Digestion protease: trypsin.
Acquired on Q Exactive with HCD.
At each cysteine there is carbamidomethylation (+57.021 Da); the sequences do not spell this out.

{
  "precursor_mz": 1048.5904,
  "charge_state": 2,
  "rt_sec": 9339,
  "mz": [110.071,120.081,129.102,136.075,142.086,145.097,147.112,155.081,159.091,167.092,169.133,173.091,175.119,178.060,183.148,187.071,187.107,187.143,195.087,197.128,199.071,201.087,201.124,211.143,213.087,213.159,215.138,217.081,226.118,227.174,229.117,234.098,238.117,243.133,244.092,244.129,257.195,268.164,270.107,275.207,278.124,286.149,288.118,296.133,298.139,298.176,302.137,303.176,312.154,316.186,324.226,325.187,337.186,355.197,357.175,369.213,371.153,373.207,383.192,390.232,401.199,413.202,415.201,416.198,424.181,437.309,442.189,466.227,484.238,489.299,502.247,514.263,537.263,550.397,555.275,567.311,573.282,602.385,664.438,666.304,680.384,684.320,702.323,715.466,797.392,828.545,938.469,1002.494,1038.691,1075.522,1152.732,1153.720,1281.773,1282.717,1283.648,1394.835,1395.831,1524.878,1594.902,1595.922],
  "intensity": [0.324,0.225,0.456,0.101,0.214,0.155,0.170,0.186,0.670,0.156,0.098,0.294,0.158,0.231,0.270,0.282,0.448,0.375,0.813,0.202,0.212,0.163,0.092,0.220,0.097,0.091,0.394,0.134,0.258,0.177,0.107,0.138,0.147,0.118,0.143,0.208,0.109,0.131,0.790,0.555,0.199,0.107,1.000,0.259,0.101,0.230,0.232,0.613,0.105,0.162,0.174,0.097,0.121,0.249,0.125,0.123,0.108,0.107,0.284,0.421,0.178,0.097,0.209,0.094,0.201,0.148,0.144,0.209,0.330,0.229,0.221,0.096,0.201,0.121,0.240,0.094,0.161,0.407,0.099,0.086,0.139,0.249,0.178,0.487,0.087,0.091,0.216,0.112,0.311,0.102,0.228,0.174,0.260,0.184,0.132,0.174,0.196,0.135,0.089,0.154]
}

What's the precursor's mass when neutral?
The value is 2095.166 Da, the product of (m/z − 1.00728) and 2.

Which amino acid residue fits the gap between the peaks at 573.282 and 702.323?
Measured gap 129.041 versus residue mass 129.043: a match to glutamate (E).

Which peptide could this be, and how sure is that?
#1 ADTLTAELENPLILLVDKK, near certain

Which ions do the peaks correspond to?
147.112 [y1]; 275.207 [y2]; 390.232 [y3]; 489.299 [y4]; 602.385 [y5]; 715.466 [y6]; 828.545 [y7]; 1038.691 [y9]; 1152.732 [y10]; 1281.773 [y11]; 1394.835 [y12]; 187.071 [b2]; 288.118 [b3]; 401.199 [b4]; 502.247 [b5]; 573.282 [b6]; 702.323 [b7]; 129.102 [y1-H2O]; 257.195 [y2-H2O]; 373.207 [y3-NH3]; 270.107 [b3-H2O]; 383.192 [b4-H2O]; 484.238 [b5-H2O]; 555.275 [b6-H2O]; 684.320 [b7-H2O]; 797.392 [b8-H2O]; 298.176 [internal-TLT-H2O]; 316.186 [internal-TLT]; 324.226 [internal-PLI]; 325.187 [internal-NPL]; 357.175 [internal-LEN]; 437.309 [internal-PLIL]; 550.397 [internal-PLILL]; 1395.831 [y12 13C]

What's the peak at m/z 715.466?
The signal at m/z 715.466 is annotated y6: the last 6 residues (LLVDKK), charge 1+.

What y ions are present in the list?
y1, y2, y3, y4, y5, y6, y7, y9, y10, y11 and y12.